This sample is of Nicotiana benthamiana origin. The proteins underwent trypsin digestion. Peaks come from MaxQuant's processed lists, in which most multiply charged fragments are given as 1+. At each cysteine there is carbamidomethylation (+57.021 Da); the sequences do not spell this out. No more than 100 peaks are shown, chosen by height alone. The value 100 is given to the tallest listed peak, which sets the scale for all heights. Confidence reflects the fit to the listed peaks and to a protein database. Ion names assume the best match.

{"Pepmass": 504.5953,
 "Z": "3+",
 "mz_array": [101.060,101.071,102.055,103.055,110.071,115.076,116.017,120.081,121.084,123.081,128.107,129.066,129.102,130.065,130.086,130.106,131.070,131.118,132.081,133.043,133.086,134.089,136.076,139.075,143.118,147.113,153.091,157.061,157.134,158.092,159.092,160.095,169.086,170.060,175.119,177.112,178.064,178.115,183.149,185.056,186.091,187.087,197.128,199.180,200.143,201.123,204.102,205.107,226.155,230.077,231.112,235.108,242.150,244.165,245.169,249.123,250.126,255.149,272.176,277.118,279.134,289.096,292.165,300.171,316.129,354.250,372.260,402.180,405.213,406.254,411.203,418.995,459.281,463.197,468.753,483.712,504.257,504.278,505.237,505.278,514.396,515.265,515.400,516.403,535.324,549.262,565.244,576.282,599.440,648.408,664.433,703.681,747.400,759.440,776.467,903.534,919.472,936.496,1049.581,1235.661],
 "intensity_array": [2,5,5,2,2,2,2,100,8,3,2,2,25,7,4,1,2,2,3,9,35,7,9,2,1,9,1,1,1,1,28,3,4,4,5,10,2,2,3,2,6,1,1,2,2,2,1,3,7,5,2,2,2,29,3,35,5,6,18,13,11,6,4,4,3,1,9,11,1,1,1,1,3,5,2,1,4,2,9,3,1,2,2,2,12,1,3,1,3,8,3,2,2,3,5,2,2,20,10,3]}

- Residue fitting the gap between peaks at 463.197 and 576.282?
  With a residue mass of 113.084, leucine or isoleucine (L/I) matches the gap of 113.085.

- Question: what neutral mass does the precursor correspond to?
  From (m/z − 1.00728) × 3 we get 1510.764 Da.

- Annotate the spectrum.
  - immonium F, 120.081
- a2, 249.123
- y2, 244.165
- immonium W, 159.092
- y1-H2O, 129.102
- y7, 936.496
- int(WL-CO), 272.176
- b2, 277.118
- y4, 535.324
- int(LCQ), 402.180
- y8, 1049.581
- y3, 372.260
- immonium Y, 136.076
- immonium C(cam), 133.043
- y1, 147.113
- y5, 648.408
- immonium F 13C, 121.084
- y2-H2O, 226.155
- int(CQ), 289.096
- b3, 463.197
- y6, 776.467
- immonium E, 102.055
- a2 13C, 250.126
- immonium Q, 101.071
- int(WL), 300.171
- y1-NH3, 130.086
- int(YK), 292.165
- int(EW), 316.129
- immonium W 13C, 160.095
- y9, 1235.661
- y6-NH3, 759.440
- y2 13C, 245.169
- int(CQLY), 565.244
- int(QL), 242.150
- int(LCQL), 515.265
- y7-NH3, 919.472
- y7²⁺, 468.753
- y3-H2O, 354.250
- b4, 576.282
- y1-H2O 13C, 130.106
- int(QLY), 405.213

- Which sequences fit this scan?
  {"FEWLCQLYKPK": "very strong"}

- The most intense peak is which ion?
  Peak at m/z 120.081, assigned immonium F: the immonium ion of phenylalanine.

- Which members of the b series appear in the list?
  b2, b3 and b4.

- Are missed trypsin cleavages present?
  Count: 0.